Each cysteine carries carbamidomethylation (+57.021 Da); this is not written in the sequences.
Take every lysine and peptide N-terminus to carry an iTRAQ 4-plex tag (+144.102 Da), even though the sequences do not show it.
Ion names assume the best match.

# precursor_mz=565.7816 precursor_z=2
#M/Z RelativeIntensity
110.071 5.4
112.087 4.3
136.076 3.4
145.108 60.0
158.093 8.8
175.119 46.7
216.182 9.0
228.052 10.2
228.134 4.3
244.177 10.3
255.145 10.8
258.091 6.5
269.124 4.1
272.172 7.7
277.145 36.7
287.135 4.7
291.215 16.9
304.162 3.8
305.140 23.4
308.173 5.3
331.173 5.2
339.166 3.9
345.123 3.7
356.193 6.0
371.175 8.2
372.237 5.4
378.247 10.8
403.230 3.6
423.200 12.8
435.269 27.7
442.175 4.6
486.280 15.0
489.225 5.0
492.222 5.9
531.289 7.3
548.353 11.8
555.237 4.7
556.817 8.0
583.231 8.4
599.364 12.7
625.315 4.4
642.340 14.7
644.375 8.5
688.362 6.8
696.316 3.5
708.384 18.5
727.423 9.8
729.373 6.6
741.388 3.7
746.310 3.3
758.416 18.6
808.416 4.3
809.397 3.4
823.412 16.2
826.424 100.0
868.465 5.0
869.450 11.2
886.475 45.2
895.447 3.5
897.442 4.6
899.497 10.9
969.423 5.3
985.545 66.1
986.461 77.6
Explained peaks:
mz,ion
175.12,y1
272.17,y2
642.34,y5
729.37,y6
826.42,y7
305.14,b1
489.23,b3
746.31,b5
158.09,y1-NH3
255.15,y2-NH3
625.32,y5-NH3
808.42,y7-H2O
809.40,y7-NH3
277.15,a1
345.12,internal SPC
371.18,internal PCL
442.18,internal PSPC
112.09,R-NH3 immonium
145.11,tag ion
Suggested sequence: CPSPCLPR - very high, 99%
Modified residues: only the fixed ones | Formula: C44[13C]3H79N14[15N]O13S2 | Precursor mass error: -0.7 ppm | Bond coverage: 6 of 7 | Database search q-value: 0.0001 | Protein: Late cornified envelope-like proline-rich protein 1 (Lelp1, Q9DAE3) | Protein's organism: Mus musculus | Precursor neutral mass: 1129.549 Da | Order not fixed by the main ion series: P4-C5

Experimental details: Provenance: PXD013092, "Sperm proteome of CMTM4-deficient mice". Taxonomy: Mus musculus. Experimental condition: material: sperm; itraq mix: Cmtm4 knockout and wild type. Protease used: trypsin. The experiment used Q Exactive as its mass spectrometer.